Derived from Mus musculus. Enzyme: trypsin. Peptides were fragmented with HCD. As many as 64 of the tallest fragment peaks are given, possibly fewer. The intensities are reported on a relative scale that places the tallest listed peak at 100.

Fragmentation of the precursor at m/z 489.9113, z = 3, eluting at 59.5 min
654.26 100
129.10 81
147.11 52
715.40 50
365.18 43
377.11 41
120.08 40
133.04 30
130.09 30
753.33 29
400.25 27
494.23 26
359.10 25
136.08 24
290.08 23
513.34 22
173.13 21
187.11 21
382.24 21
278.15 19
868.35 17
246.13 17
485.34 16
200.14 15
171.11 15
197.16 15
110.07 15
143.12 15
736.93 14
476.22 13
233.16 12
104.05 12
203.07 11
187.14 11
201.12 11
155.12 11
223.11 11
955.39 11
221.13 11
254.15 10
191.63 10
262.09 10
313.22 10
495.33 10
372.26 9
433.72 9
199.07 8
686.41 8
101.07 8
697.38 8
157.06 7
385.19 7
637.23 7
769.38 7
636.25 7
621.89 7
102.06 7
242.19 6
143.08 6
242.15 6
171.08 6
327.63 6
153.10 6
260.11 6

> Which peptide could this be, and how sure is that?
#1 KIASISDVC[Carbamidomethyl]ESMK: high, 99%

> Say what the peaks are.
imm E (102.06); imm M (104.05); y1-18 (129.10); y1-17 (130.09); imm C(cam) (133.04); y1 (147.11); internal-SI-28 (173.13); b4-18^2+ (191.63); internal-SI (201.12); internal-SD (203.07); b2 (242.19); internal-VC[Carbamidomethyl] (260.11); internal-C[Carbamidomethyl]E-28 (262.09); y2 (278.15); internal-C[Carbamidomethyl]E (290.08); b3 (313.22); y5^2+ (327.63); internal-C[Carbamidomethyl]ES-18 (359.10); y3 (365.18); a4 (372.26); internal-C[Carbamidomethyl]ES (377.11); b4-18 (382.24); b4 (400.25); y4-18 (476.22); a5 (485.34); y4 (494.23); b5-18 (495.33); b5 (513.34); y5-18 (636.25); y5-17 (637.23); y5 (654.26); b7-18 (697.38); b7 (715.40); y6 (753.33); y7 (868.35); y8 (955.39)

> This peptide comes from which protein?
Hepatocyte nuclear factor 4-gamma (Hnf4g, Q9WUU6), residues 132 to 144.

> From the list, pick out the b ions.
b2, b3, b4, b5 and b7.

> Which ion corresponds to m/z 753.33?
The ion y6 accounts for m/z 753.33: the last 6 residues (VCESMK), charge 1+.